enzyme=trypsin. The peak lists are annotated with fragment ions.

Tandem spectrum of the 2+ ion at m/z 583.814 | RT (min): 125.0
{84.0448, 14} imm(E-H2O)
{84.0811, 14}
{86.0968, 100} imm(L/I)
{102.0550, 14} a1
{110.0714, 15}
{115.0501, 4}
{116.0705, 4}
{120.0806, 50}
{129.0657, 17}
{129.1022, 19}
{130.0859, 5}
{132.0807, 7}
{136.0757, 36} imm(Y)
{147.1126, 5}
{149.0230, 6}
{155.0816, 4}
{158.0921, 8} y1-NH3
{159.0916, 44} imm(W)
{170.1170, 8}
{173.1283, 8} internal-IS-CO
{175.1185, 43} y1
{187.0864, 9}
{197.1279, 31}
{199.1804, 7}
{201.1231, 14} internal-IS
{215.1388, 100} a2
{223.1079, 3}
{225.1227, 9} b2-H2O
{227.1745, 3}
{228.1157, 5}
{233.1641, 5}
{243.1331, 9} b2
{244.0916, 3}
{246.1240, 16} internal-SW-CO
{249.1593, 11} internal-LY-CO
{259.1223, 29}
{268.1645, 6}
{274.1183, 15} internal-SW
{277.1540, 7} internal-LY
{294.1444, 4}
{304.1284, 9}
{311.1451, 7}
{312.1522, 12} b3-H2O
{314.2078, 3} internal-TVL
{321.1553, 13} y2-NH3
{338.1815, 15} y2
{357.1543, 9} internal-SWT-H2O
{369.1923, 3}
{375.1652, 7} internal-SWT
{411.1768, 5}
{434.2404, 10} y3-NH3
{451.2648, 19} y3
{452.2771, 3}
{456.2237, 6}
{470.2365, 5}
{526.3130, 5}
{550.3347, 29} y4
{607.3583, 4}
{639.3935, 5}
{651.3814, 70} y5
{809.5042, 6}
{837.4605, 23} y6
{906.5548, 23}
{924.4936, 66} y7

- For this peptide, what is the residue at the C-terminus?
  It is arginine (R).

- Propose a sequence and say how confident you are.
  EISWTVLYR
Reliability: secure, 99%

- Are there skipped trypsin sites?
  No, none.

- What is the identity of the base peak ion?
  The peak at m/z 86.0968 comes from imm(L/I), that is, the immonium ion of leucine or isoleucine.

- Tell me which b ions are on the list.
  b2.